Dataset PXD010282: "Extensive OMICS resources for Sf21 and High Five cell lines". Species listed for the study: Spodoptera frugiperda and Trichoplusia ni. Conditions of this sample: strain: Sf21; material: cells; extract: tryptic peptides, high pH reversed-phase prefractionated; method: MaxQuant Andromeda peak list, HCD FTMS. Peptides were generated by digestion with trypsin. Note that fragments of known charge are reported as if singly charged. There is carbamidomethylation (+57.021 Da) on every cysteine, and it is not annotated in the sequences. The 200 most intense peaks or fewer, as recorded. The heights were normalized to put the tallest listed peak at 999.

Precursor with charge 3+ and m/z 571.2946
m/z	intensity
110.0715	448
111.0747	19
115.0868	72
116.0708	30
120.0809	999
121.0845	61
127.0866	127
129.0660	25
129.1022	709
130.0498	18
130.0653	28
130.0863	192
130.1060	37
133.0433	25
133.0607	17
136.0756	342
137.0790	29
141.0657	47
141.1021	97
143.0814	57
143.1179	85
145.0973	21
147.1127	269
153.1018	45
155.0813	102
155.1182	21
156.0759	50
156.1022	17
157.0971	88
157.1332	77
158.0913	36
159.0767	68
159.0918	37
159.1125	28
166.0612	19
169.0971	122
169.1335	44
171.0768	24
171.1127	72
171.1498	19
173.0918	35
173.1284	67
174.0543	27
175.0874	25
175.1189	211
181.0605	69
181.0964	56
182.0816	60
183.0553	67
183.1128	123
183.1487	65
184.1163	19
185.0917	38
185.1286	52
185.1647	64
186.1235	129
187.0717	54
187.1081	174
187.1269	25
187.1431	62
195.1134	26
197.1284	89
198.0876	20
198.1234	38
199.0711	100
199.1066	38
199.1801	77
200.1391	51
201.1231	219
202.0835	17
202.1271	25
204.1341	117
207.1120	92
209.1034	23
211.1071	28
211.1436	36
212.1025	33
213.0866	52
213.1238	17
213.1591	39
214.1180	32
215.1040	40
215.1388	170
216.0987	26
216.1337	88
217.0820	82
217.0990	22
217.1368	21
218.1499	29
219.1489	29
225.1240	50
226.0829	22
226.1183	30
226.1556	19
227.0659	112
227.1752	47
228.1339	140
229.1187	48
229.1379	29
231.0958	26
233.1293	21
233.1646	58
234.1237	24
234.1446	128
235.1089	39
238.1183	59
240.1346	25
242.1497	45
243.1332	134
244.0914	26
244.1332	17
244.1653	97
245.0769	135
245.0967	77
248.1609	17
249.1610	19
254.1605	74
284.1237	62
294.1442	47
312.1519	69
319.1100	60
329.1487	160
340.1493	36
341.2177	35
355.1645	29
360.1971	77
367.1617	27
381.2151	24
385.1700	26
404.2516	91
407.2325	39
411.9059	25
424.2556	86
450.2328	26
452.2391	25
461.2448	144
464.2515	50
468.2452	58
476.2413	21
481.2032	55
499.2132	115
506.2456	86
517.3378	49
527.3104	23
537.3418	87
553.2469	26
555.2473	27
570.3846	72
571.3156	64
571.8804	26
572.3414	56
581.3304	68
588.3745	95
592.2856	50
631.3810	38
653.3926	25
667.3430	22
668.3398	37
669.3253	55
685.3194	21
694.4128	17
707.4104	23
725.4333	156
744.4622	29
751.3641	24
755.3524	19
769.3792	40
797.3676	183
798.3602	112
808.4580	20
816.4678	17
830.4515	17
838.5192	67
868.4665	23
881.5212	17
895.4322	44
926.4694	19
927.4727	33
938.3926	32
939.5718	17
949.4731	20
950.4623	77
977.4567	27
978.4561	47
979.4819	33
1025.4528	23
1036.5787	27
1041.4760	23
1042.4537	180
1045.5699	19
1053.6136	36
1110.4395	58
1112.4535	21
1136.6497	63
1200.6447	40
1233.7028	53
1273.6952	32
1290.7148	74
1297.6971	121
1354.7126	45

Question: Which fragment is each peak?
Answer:
ion	m/z
y1+ +K	147.11
y2+ +S	234.14
y4+ +GL	404.25
y5+ +L	517.34
y6+ +A	588.37
y7+ +H	725.43
y8+ +L	838.52
y9+ +T	939.57
y10+ +N	1053.61
y10++	527.31
y11+ +M[Oxidation]	1200.64
y12+ +P	1297.70
y13+ +G	1354.71
b2+ +ED	245.08
y1-H2O+	129.10
y1-NH3+	130.09
y2-H2O+	216.13
y7-H2O+	707.41
y10-NH3+	1036.58
y11-CH4SO+	1136.65
y12-CH4SO+	1233.70
y13-CH4SO+	1290.71
b2-H2O+	227.07
b3-H2O+	340.15
a2+	217.08
imm. H	110.07
imm. H isotope	111.07
y2-H2O+ isotope	217.14

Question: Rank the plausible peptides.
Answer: EDIGPM[Oxidation]NTLHALGLSK
Probability: 99%

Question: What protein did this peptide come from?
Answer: UDP-glucose:glycoprotein glucosyltransferase (LOC118262403, A0A9R0CUB4, Spodoptera frugiperda), residues 421 to 436 (not unique: other genes encoding it, 1).

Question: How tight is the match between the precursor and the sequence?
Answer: Expected m/z 571.2943; deviation +0.5 ppm.